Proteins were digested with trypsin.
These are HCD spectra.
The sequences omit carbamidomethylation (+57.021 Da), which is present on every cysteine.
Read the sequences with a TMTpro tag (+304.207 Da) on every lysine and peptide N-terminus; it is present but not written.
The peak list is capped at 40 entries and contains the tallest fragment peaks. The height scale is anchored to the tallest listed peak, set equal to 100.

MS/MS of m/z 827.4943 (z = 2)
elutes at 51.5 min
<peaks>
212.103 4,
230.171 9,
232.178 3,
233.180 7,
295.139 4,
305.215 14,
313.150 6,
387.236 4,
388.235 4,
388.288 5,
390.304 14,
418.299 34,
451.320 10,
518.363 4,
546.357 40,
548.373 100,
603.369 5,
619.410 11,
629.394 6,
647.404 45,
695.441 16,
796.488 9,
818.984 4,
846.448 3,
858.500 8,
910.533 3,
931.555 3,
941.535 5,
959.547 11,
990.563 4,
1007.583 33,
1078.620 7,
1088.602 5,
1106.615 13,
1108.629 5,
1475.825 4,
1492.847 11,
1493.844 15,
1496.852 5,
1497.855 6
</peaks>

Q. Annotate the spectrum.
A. 212.103 is PN internal, 295.139 is TPN-H2O internal, 305.215 is cleaved tag, 313.150 is TPN internal, 390.304 is a1, 418.299 is b1, 451.320 is y1, 518.363 is a2, 546.357 is b2, 548.373 is y2, 619.410 is a3, 629.394 is b3-H2O, 647.404 is b3, 695.441 is y3, 796.488 is y4, 818.984 is precursor-NH3++, 858.500 is b5, 910.533 is y5, 931.555 is a6, 941.535 is b6-H2O, 959.547 is b6, 990.563 is y6-NH3, 1007.583 is y6, 1078.620 is a7, 1088.602 is b7-H2O, 1106.615 is b7, 1108.629 is y7

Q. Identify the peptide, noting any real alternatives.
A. LQTPNTFPK
Estimated confidence: 99%

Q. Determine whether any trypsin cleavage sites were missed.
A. None were missed.

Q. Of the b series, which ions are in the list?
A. b1, b2, b3, b5, b6 and b7.

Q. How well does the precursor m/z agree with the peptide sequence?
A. Against the calculated m/z of 827.4946, the error is -0.4 ppm.